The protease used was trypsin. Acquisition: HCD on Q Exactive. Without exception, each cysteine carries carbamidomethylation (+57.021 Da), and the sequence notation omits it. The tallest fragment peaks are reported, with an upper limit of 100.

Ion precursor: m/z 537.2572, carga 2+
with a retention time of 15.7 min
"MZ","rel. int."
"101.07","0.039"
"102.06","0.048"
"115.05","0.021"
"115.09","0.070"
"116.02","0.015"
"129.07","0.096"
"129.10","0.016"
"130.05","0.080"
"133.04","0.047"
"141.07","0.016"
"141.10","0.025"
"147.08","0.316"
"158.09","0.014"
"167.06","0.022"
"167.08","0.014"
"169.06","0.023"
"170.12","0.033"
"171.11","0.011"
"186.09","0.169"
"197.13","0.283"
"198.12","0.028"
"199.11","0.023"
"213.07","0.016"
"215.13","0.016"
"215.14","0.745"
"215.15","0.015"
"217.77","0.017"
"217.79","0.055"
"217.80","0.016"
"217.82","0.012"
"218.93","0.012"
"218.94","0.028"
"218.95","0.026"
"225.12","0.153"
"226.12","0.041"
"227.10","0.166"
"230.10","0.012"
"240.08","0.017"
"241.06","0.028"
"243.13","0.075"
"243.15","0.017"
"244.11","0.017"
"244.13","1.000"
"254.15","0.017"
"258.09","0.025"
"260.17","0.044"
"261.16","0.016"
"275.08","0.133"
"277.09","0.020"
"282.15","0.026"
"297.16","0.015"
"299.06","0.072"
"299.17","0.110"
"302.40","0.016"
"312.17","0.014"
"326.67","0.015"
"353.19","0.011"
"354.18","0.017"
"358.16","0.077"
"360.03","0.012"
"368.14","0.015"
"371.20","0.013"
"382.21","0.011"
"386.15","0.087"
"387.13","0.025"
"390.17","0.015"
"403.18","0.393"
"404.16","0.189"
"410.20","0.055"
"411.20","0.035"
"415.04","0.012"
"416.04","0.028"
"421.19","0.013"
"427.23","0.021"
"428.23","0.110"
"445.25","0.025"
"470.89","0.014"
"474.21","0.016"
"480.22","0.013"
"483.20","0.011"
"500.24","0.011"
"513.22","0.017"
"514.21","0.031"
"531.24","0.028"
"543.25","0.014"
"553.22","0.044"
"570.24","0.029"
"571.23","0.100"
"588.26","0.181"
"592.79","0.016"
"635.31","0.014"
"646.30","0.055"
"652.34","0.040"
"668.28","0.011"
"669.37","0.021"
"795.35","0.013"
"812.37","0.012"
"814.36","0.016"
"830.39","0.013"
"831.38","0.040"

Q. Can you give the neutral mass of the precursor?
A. It comes to 1072.500 Da, via (m/z − 1.00728) × 2.

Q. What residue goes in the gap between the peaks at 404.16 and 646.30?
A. A difference of 242.14 is observed; it matches lysine (K) with a diglycine remnant of ubiquitin, residue mass 242.14.

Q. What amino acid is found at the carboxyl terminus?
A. Glutamine, Q.

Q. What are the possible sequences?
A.
1. EIGQK[+114.0429]CPQ - 99%

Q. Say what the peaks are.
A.
mz,ion
101.07,Q immonium
102.06,a1
129.07,y1-H2O
130.05,y1-NH3
133.04,C(cam) immonium
147.08,y1
158.09,int. GQ-CO
171.11,int. IG
186.09,int. GQ
215.14,a2
225.12,b2-H2O
226.12,y2-H2O
227.10,y2-NH3
230.10,int. CP-CO
243.13,b2
244.13,y2
258.09,int. CP
282.15,b3-H2O
299.17,int. IGQ
326.67,b5-H2O++
371.20,int. QK[+114.0429]
386.15,y3-H2O
387.13,y3-NH3
403.18,int. K[+114.0429]C
404.16,y3
410.20,b4-H2O
428.23,int. GQK[+114.0429]
531.24,int. QK[+114.0429]C
588.26,int. GQK[+114.0429]C
646.30,y4
652.34,b5-H2O
812.37,b6-H2O
814.36,y6-NH3
830.39,b6
831.38,y6